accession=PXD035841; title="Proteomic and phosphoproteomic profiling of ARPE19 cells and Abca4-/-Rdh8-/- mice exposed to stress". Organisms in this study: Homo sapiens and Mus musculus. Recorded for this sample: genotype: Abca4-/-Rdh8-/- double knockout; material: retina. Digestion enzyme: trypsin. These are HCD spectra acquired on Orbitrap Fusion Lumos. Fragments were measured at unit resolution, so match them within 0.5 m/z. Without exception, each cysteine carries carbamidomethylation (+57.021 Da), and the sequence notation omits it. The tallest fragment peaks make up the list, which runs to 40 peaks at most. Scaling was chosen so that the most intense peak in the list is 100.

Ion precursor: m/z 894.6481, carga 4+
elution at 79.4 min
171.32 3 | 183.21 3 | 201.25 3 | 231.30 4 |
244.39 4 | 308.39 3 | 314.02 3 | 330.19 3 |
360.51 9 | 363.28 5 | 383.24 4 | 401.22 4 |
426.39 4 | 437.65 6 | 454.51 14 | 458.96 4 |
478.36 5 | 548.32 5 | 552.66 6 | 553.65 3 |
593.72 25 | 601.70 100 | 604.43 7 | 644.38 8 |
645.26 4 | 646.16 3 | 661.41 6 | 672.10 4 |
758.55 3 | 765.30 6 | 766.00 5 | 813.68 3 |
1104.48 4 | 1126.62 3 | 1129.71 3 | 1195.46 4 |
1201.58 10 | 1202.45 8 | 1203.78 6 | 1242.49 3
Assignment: LGLGIDEDDPTVDDTSAAVTEEMPPLEGDDDTSR (prob. 90%)
Mods: none
Formula: C146H231N37O65S
Calculated mass: 3574.5628 Da
Precursor mass error: +0.1 ppm
Backbone bonds with an ion: 9 of 33
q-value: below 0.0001
Protein match: Heat shock protein HSP 90-alpha (Hsp90aa1, P07901)
Taxon: Mus musculus
Labelled peaks:
  171.32 b2
  363.28 y3
  383.24 y7^2
  426.39 a5
  454.51 b5
  478.36 y4
  593.72 y5
  601.70 y11^2
  765.30 y7
  1104.48 y10
  1126.62 b11
  1201.58 y11
  1202.45 y11 13C